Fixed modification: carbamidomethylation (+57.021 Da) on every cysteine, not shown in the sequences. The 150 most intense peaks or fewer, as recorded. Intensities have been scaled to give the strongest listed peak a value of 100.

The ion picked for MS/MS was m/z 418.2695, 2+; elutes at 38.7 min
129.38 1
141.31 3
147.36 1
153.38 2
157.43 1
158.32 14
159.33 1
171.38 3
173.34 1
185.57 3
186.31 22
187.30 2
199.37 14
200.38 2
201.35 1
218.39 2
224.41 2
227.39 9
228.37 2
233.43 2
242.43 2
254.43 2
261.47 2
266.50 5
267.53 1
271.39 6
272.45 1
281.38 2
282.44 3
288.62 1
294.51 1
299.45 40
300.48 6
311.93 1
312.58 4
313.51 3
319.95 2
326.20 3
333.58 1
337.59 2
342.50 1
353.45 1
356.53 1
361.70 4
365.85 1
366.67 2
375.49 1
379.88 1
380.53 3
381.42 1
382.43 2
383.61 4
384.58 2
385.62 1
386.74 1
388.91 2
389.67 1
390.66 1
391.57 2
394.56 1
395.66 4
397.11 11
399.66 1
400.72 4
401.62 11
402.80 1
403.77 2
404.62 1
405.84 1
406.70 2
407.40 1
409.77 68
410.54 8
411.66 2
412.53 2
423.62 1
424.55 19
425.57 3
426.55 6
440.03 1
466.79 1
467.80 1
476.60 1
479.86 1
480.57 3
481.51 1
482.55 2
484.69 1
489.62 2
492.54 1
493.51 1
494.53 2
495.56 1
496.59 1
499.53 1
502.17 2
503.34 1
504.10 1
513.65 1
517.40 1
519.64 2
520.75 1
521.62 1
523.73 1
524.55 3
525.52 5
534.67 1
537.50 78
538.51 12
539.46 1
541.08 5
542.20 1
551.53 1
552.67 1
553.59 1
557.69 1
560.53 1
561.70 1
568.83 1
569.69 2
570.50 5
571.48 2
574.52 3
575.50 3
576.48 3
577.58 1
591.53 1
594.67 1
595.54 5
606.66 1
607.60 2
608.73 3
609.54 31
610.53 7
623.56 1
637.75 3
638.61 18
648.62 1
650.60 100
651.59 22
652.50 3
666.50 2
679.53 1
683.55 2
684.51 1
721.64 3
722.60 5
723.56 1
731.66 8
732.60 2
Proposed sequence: NALLSLAK[Label:13C(6)] (confidence 0.98)
Formula: C31[13C]6H68N10O11
Monoisotopic mass: 834.5270 Da
Precursor mass error: -3.1 ppm
Intensity explained: 45%
Bonds covered: 5 of 7
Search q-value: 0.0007
Source protein: Annexin A1 (ANXA1, P04083)
Residues: 178-185
Protein's organism: Homo sapiens
Residues whose order the peaks leave open: S5-L6, A7-K8
Ion assignments: 158.32 -> a2, 186.31 -> b2, 224.41 -> y2, 271.39 -> a3, 282.44 -> b3-17, 299.45 -> b3, 412.53 -> b4, 424.55 -> y4, 425.57 -> y4 iso1, 537.50 -> y5, 538.51 -> y5 iso1, 595.54 -> b6-17, 650.60 -> y6, 651.59 -> y6 iso1, 666.50 -> b7-17, 721.64 -> y7

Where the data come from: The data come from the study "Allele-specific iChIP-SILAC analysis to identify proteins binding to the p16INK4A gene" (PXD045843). Species sampled: Homo sapiens. Recorded for this sample: strain: HCT116; material: cells; treatment: anti-FLAG immunoprecipitation (iChIP of p16INK4A locus). Protease used: trypsin. Data were collected with CID fragmentation on LTQ Orbitrap Velos. Expect fragment mass errors of up to 0.5 m/z.